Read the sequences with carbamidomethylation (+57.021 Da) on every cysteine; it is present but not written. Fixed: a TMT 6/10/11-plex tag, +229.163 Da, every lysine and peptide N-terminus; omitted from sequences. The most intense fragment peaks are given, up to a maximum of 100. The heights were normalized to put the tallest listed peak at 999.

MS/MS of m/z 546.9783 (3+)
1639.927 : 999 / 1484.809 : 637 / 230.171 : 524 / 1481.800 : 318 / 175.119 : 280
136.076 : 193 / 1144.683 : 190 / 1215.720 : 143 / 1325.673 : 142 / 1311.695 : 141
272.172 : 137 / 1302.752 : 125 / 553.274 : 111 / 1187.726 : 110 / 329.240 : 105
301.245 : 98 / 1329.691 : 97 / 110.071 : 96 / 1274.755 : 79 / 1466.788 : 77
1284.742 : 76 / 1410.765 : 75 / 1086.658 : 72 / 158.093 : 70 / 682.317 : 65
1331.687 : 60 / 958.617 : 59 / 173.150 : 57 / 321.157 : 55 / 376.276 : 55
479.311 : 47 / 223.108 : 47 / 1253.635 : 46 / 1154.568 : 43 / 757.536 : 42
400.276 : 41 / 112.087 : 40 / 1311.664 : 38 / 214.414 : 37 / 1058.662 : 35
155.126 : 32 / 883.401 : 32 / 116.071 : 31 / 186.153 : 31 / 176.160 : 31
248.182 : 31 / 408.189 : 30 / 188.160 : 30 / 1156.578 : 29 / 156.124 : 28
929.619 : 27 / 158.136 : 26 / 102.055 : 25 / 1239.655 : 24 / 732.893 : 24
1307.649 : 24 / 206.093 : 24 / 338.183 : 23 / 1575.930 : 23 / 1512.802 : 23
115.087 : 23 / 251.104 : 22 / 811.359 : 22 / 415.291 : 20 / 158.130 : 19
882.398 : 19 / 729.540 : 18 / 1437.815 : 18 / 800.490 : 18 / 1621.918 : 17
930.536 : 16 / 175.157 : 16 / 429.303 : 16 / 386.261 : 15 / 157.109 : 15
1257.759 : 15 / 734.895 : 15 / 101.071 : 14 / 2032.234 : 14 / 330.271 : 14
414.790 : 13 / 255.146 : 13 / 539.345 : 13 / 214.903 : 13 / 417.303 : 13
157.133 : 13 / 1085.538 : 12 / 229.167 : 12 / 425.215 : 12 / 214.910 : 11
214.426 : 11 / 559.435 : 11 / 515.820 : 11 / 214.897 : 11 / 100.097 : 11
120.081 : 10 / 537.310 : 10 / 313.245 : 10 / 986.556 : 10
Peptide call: VAKAEEGASYR (prob. 0.99)
Molecular formula: C66[13C]8H121N17[15N]2O22
Precursor mass error: -0.7 ppm
Intensity explained: 29%
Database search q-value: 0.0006
Protein: DNA polymerase epsilon catalytic subunit A (POLE, Q07864)
Position in protein: 1372-1382
Protein's organism: Homo sapiens
Precursor neutral mass: 1637.913 Da
Explained peaks:
102.055 → Imm-E
112.087 → Imm-R-NH3
136.076 → Imm-Y
157.109 → y1-H2O
158.093 → y1-NH3
175.119 → y1
230.171 → intact tag
301.245 → a1
321.157 → y2-NH3
329.240 → b1
338.183 → y2
400.276 → b2
408.189 → y3-NH3
414.790 → b4++
425.215 → y3
479.311 → b5++
553.274 → y5
682.317 → y6
729.540 → a3
757.536 → b3
811.359 → y7
882.398 → y8
1058.662 → a6
1086.658 → b6
1239.655 → y9

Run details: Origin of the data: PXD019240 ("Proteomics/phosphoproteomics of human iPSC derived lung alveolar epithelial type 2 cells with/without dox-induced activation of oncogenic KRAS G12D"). The sample originates from Homo sapiens. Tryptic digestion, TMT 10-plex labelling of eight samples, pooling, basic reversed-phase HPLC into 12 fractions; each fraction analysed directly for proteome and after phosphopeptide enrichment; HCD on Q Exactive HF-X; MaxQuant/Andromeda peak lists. Sample details: strain: iPSC line with NKX2-1 GFP and SFTPC tdTomato reporters; material: iPSC-derived alveolar epithelial type 2 cells; genotype: doxycycline-inducible KRAS G12D in AAVS1; extract: whole proteome; tmt mix: doxycycline vs vehicle. Digestion was done with trypsin. For these measurements the instrument was Q Exactive HF-X. Where isotope peaks gave a fragment's charge, it was converted to its singly charged m/z.